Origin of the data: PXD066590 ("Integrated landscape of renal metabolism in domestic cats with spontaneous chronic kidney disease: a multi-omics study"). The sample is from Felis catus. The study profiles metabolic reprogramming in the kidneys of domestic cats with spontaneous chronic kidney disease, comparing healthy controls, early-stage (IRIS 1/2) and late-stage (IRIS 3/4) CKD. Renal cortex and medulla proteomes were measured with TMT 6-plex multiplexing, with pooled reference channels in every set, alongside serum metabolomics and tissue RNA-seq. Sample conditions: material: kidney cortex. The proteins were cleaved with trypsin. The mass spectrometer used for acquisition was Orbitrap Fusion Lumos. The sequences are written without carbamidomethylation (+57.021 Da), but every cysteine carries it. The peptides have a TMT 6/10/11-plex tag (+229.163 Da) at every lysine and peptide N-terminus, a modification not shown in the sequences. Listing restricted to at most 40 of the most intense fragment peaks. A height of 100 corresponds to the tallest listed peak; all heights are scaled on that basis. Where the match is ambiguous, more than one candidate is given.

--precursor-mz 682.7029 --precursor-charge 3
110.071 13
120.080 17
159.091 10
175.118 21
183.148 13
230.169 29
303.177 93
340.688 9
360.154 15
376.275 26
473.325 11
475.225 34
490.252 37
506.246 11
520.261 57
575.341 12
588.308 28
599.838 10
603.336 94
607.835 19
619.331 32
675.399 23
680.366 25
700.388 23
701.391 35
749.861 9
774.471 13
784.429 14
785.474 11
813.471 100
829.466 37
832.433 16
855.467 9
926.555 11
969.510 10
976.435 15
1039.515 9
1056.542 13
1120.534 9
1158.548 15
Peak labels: [(175.118, "y1"), (230.169, "intact tag"), (303.177, "y2"), (475.225, "y4"), (490.252, "b2"), (575.341, "a3"), (588.308, "y5"), (603.336, "b3"), (700.388, "b4"), (701.391, "y6"), (784.429, "y7-CH4SO"), (785.474, "a5"), (813.471, "b5"), (855.467, "y8-CH4SO"), (926.555, "b6"), (969.510, "y9-CH4SO"), (1056.542, "y10-CH4SO"), (1120.534, "y10")]
Interpretation: MELPIISNAM(+15.99)LIGDQR, 99%
Mods: oxidation on M10
Precursor error: +0.8 ppm
Explained intensity: 59%
Bond coverage: 10 of 15
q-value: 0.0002
Protein's organism: Felis catus
Precursor neutral mass: 2045.087 Da
Order taken from the database: M1-E2, S7-M10, G13-D14